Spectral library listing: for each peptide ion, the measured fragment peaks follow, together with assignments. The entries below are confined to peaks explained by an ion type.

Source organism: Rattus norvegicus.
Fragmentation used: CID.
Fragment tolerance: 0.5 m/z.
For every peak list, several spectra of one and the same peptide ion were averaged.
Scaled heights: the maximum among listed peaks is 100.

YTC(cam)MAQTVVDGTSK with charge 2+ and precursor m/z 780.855
392.30 (32.36%) y4
407.20 (19.36%) b3-H2O
425.20 (16.71%) b3
507.30 (68.44%) y5
556.20 (16.49%) b4
606.30 (91.87%) y6
607.40 (11.03%) y6 isotope
609.20 (23.55%) b5-H2O
627.20 (26.46%) b5
648.80 (100.00%) y12^2
699.50 (13.03%) y13^2
705.40 (50.63%) y7
737.30 (18.91%) b6-H2O
755.30 (31.41%) b6
771.90 (91.24%) precursor-H2O^2
806.40 (79.67%) y8
807.50 (11.45%) y8 isotope
838.30 (12.79%) b7-H2O
856.40 (12.09%) b7
917.50 (27.23%) y9-NH3
934.50 (68.79%) y9
935.50 (11.96%) y9 isotope
937.30 (29.11%) b8-H2O
955.40 (26.33%) b8
987.50 (12.82%) y10-H2O
1005.50 (92.04%) y10
1006.50 (15.02%) y10 isotope
1036.40 (23.63%) b9-H2O
1054.40 (19.23%) b9
1136.50 (45.42%) y11
1137.50 (10.70%) y11 isotope
1151.40 (10.18%) b10-H2O
1296.50 (29.58%) y12
1327.50 (11.13%) b12
ID confidence: 0.99

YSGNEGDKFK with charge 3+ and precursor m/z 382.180
136.00 (16.22%) Imm-Y
223.10 (11.19%) a2
251.00 (11.00%) b2
297.80 (7.60%) y5^2
376.30 (6.27%) precursor-H2O^3
447.90 (100.00%) y8^2
491.50 (91.26%) y9^2
ID confidence: 0.99

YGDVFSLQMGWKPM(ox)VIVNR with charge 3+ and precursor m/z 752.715
336.20 (10.28%) b3
435.30 (4.01%) b4
487.10 (16.06%) y8^2
501.50 (2.79%) y4
580.00 (4.69%) y9^2
608.60 (15.69%) y10^2
674.10 (15.88%) y11^2
737.90 (23.99%) y12^2
782.30 (2.73%) b7
794.40 (13.38%) y13^2
838.20 (53.56%) y14^2
844.50 (9.32%) y7
910.50 (3.04%) b8
911.70 (100.00%) y15^2
961.00 (12.38%) y16^2
1018.80 (10.23%) y17^2
1047.30 (6.40%) y18^2
ID confidence: 0.90
Also possible: YGDVFSLQM(ox)GWKPMVIVNR (0.05)